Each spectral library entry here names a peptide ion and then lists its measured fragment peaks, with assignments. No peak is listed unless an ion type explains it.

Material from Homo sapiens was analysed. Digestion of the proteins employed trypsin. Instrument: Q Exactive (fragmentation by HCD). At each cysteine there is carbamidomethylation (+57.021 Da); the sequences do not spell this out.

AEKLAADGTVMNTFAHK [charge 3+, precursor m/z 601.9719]
102.06 12 imm E
104.05 29 imm M
110.07 25 imm H
129.10 100 y1-H2O
130.09 10 y1-NH3
147.11 17 y1
157.13 27 internal LA-CO
173.09 23 a2
185.13 12 internal LA
201.09 15 b2
209.10 11 internal AH
266.16 18 y2-H2O
284.17 40 y2
355.21 23 y3
424.25 11 b4-H2O
442.26 21 b4
502.28 20 y4
513.30 13 b5
584.34 12 b6
699.36 21 b7
700.34 17 y6-NH3
717.37 69 y6
756.38 12 b8
830.39 13 y7-H2O
831.38 15 y7-NH3
839.42 37 b9-H2O
848.40 100 y7
857.43 33 b9
947.47 26 y8
Posterior probability: 99%

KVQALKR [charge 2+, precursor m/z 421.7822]
101.11 5 a1
175.12 27 y1
200.18 2 a2
210.16 6 b2-H2O
211.14 7 b2-NH3
228.17 6 b2
299.17 2 internal VQA
299.69 5 y5-NH3(2+)
303.21 4 y2
308.20 2 y5(2+)
338.22 2 b3-H2O
357.73 6 y6(2+)
412.78 2 parent-H2O(2+)
413.27 22 parent-NH3(2+)
416.30 7 y3
470.31 2 y4-NH3
487.33 25 y4
540.35 2 b5
598.37 12 y5-NH3
615.39 100 y5
668.44 2 b6
697.44 5 y6-NH3
714.46 71 y6
Posterior probability: 99%

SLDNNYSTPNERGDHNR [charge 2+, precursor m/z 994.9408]
175.12 19 y1
289.16 6 y2
409.19 5 y3-NH3
426.22 100 y3
547.76 5 y9(2+)
598.27 11 y5
707.30 5 b6
754.37 5 y6
828.36 5 y14-H2O(2+)
828.86 14 y14-NH3(2+)
837.37 57 y14(2+)
894.88 5 y15(2+)
895.38 6 b8
985.93 44 parent-H2O(2+)
986.43 94 parent-NH3(2+)
1077.48 17 y9-NH3
1265.56 6 y11-NH3
1563.66 57 b14
1814.76 6 b16
Posterior probability: 99%

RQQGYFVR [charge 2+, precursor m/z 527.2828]
112.09 9 imm R-NH3
120.08 47 imm F
136.08 23 imm Y
157.11 20 y1-H2O
158.09 9 y1-NH3
175.12 99 y1
257.16 9 y2-NH3
404.23 8 y3-NH3
518.77 100 parent-NH3(2+)
616.28 8 b5-NH3
633.31 30 b5
641.34 16 y5
752.38 18 a6
763.35 15 b6-NH3
769.40 17 y6
780.38 40 b6
851.45 45 a7
862.42 7 b7-NH3
879.44 22 b7
880.43 8 y7-NH3
897.45 35 y7
Posterior probability: 99%